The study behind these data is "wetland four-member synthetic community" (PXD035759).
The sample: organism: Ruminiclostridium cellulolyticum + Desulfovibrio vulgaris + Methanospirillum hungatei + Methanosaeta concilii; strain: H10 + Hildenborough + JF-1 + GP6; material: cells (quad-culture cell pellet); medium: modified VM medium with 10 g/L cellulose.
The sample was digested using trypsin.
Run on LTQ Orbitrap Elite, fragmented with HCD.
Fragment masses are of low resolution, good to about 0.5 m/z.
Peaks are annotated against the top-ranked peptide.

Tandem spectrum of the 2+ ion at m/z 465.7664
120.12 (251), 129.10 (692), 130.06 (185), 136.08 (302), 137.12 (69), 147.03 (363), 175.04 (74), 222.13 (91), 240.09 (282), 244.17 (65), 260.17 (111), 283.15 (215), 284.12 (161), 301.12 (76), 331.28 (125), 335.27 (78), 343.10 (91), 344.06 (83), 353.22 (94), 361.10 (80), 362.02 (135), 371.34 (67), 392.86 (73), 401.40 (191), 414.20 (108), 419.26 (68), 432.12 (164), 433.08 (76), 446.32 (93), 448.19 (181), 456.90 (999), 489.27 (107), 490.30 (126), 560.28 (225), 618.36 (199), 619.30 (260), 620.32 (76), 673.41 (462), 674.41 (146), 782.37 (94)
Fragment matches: 456.90 [precursor-H2O++], 129.10 [y1-H2O], 673.41 [y6], 147.03 [y1], 240.09 [b2-H2O], 560.28 [y5], 401.40 [y7++], 674.41 [y6 iso1], 331.28 [y3], 260.17 [y2], 353.22 [b3-H2O], 446.32 [y4], 343.10 [a3], 371.34 [b3]
Leading candidate: EKLNDALK - 99%
Modifications: none | Monoisotopic mass: 929.5182 Da | Precursor error: +0.1 ppm | Backbone bonds with an ion: 7 of 7 | Taxon: Ruminiclostridium cellulolyticum | Stretches of unproven order: none